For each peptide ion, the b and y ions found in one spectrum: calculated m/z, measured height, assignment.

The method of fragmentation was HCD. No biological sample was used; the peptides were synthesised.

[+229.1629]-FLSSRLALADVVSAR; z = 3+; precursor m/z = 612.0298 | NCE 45
175.119 <75.00> = y1
246.156 <10.00> = y2
333.188 <13.00> = y3
377.239 <33.01> = b1
410.748 <13.00> = b5^2
432.257 <13.00> = y4
467.290 <3.00> = b6^2
490.323 <31.01> = b2
502.808 <7.00> = b7^2
531.325 <66.02> = y5
559.350 <15.00> = b8^2
577.355 <25.00> = b3
594.869 <9.00> = b9^2
646.352 <18.01> = y6
652.382 <100.00> = b10^2
664.387 <12.00> = b4
672.883 <2.00> = y13^2
701.916 <7.00> = b11^2
717.389 <25.00> = y7
729.425 <3.00> = y14^2
751.451 <3.00> = b12^2
820.488 <2.00> = b5
830.473 <18.99> = y8
901.510 <18.99> = y9
933.572 <2.00> = b6
1004.609 <2.00> = b7
1014.594 <13.00> = y10
1303.757 <6.00> = b10

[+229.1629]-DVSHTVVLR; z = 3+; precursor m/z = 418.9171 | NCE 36
175.119 <47.51> = y1
288.203 <11.25> = y2
334.682 <11.25> = b4^2
345.197 <63.77> = b1
385.206 <7.50> = b5^2
387.271 <28.76> = y3
444.266 <46.24> = b2
486.340 <41.26> = y4
531.298 <100.00> = b3
587.388 <54.98> = y5
668.357 <5.00> = b4
724.446 <5.00> = y6
811.478 <2.50> = y7

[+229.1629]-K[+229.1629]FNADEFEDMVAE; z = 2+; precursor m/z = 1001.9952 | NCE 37
148.060 <6.00> = y1
219.098 <7.00> = y2
582.327 <34.01> = b6^2
587.428 <8.00> = b1
655.861 <13.00> = b7^2
720.382 <13.00> = b8^2
734.497 <2.00> = b2
777.896 <100.00> = b9^2
843.416 <4.00> = b10^2
848.539 <3.00> = b3
919.577 <1.00> = b4
1034.604 <6.00> = b5
1163.646 <3.00> = b6
1554.784 <3.00> = b9

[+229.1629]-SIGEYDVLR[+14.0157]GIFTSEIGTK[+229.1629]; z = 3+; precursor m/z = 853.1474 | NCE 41
317.202 <79.00> = b1
376.276 <41.99> = y1
430.286 <27.00> = b2
477.323 <18.99> = y2
487.308 <18.01> = b3
534.345 <60.01> = y3
616.350 <47.00> = b4
638.859 <8.00> = b9^2
647.429 <27.00> = y4
776.472 <9.00> = y5
779.414 <12.00> = b5
832.501 <14.00> = y13^2
863.504 <14.00> = y6
894.441 <100.00> = b6
964.551 <17.00> = y7
993.509 <30.00> = b7
1106.593 <12.00> = b8
1111.620 <11.00> = y8
1281.725 <7.00> = y10

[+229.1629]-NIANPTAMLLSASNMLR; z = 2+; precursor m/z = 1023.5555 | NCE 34
175.119 <20.00> = y1
288.203 <4.00> = y2
344.213 <68.02> = b1
457.297 <60.99> = b2
528.334 <66.02> = b3
533.286 <3.00> = y4
620.318 <6.00> = y5
642.377 <100.00> = b4
691.356 <6.00> = y6
739.430 <3.00> = b5
778.388 <14.00> = y7
840.478 <10.00> = b6
891.472 <16.00> = y8
911.515 <15.00> = b7
1004.556 <14.00> = y9
1042.555 <13.00> = b8
1135.596 <14.00> = y10
1155.639 <12.00> = b9
1206.633 <12.00> = y11
1268.723 <9.00> = b10
1307.681 <11.00> = y12
1355.755 <4.00> = b11
1404.734 <79.98> = y13
1518.777 <26.00> = y14
1589.814 <29.00> = y15
1702.898 <5.00> = y16
1871.992 <3.00> = b16

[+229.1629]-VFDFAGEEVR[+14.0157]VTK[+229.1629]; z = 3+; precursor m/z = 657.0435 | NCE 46
329.239 <62.99> = b1
373.758 <3.00> = y4^2
376.276 <40.99> = y1
423.292 <24.00> = y5^2
476.307 <18.01> = b2
477.323 <64.01> = y2
487.813 <5.00> = y6^2
576.392 <45.00> = y3
580.845 <1.00> = y8^2
591.334 <100.00> = b3
689.898 <8.00> = y10^2
738.402 <29.00> = b4
747.412 <1.00> = y11^2
809.440 <16.00> = b5
820.946 <4.00> = y12^2
845.577 <3.00> = y5
866.461 <21.00> = b6
995.504 <15.00> = b7
1124.546 <9.00> = b8
1160.684 <4.00> = y8
1231.721 <3.00> = y9
1378.789 <3.00> = y10
1493.816 <2.00> = y11

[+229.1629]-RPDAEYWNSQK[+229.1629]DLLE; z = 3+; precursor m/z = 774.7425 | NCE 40
148.060 <14.00> = y1
193.639 <3.00> = b1^2
261.145 <8.00> = y2
299.679 <100.00> = b3^2
335.198 <7.00> = b4^2
386.271 <24.00> = b1
399.719 <68.99> = b5^2
481.251 <33.01> = b6^2
574.290 <17.00> = b7^2
598.351 <34.01> = b3
631.312 <25.00> = b8^2
669.388 <8.00> = b4
674.828 <11.00> = b9^2
798.431 <41.99> = b5
846.513 <13.00> = y5
917.486 <5.00> = b11^2
961.494 <26.00> = b6
975.000 <18.99> = b12^2
1061.604 <8.00> = y7
1147.573 <4.00> = b7
1175.647 <5.00> = y8
1261.616 <5.00> = b8

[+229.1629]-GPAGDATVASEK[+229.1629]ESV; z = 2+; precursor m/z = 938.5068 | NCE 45
287.192 <68.99> = b1
384.244 <11.00> = b2
455.282 <22.00> = b3
512.303 <15.00> = b4
627.330 <100.00> = b5
691.419 <18.01> = y4
698.367 <25.00> = b6
771.930 <1.00> = b12^2
799.415 <35.01> = b7
820.461 <7.00> = y5
898.483 <15.00> = b8
907.493 <8.00> = y6
969.520 <9.00> = b9
978.531 <11.00> = y7
1056.552 <5.00> = b10
1077.599 <3.00> = y8
1178.647 <2.00> = y9
1185.595 <3.00> = b11
1249.684 <3.00> = y10